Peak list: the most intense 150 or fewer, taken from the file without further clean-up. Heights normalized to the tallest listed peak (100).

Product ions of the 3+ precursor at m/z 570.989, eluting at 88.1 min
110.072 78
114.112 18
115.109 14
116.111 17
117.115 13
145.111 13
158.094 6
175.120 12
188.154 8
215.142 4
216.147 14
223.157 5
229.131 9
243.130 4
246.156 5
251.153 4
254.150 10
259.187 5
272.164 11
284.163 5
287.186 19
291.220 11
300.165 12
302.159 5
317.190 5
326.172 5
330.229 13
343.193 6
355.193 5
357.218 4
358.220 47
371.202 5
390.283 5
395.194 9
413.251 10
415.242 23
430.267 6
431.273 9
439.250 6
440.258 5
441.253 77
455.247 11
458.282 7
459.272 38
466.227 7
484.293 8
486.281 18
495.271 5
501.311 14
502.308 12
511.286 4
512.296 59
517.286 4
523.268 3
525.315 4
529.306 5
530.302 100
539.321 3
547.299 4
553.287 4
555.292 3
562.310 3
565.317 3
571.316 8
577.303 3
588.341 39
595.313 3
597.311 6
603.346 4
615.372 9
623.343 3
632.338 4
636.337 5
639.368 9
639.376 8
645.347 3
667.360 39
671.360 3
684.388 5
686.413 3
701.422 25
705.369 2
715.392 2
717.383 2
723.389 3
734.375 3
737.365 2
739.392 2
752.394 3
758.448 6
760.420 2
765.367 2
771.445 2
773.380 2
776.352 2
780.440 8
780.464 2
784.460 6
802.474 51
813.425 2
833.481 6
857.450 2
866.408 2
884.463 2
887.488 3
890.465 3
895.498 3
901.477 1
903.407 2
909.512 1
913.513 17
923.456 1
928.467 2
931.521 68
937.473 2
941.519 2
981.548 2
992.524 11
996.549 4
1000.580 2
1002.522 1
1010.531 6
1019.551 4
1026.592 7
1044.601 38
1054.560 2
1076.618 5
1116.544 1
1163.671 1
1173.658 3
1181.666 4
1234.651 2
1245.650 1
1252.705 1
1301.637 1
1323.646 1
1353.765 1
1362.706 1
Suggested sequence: [iTRAQ4plex]-AAATAHLETLSALAAR
Confidence in the match: 0.99
Modified residues: an iTRAQ 4-plex tag on the N-terminus
Molecular formula: C71[13C]3H127N22[15N]O23
Calculated monoisotopic mass: 1709.9546 Da
Intensity explained: 73%
Bonds covered: 15 of 15
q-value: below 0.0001
Protein match: PTS sugar transporter subunit IIA (DN052_11365, A0A2W1KNY8)
Position in protein: 106-121
Measured neutral mass: 1709.945 Da
Residues whose order the peaks leave open: none
Matched peaks: [(110.072, "H immonium"), (114.112, "tag reporter"), (115.109, "tag reporter"), (116.111, "tag reporter"), (117.115, "tag reporter"), (158.094, "y1-NH3"), (175.120, "y1"), (188.154, "a1"), (216.147, "b1"), (229.131, "y2-NH3"), (246.156, "y2"), (259.187, "a2"), (287.186, "b2"), (300.165, "y3-NH3"), (317.190, "y3"), (330.229, "a3"), (343.193, "SALA internal"), (358.220, "b3"), (413.251, "y4-NH3"), (430.267, "y4"), (431.273, "a4"), (441.253, "b4-H2O"), (455.247, "b8^2+"), (459.272, "b4"), (484.293, "y5-NH3"), (501.311, "y5"), (502.308, "a5"), (512.296, "b5-H2O"), (530.302, "b5"), (562.310, "b10^2+"), (565.317, "precursor-NH3^3+"), (588.341, "y6"), (632.338, "b12-H2O^2+"), (639.368, "a6"), (667.360, "b6"), (684.388, "y7-NH3"), (701.422, "y7"), (739.392, "y15-H2O^2+"), (780.440, "b7"), (784.460, "y8-H2O"), (802.474, "y8"), (913.513, "y9-H2O"), (931.521, "y9"), (992.524, "b9-H2O"), (1010.531, "b9"), (1026.592, "y10-H2O"), (1044.601, "y10"), (1163.671, "y11-H2O"), (1181.666, "y11"), (1252.705, "y12"), (1353.765, "y13")]

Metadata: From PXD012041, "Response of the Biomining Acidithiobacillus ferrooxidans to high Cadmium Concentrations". Sample source (organism): Acidithiobacillus ferrooxidans ATCC 53993. Sample conditions: strain: ATCC 53993; material: cells; itraq mix: control (114), adapted to 100 mM CdSO4 (115), 60 min shock in 75 mM CdSO4 (116). Proteolysis: trypsin. Instrument used: TripleTOF 5600.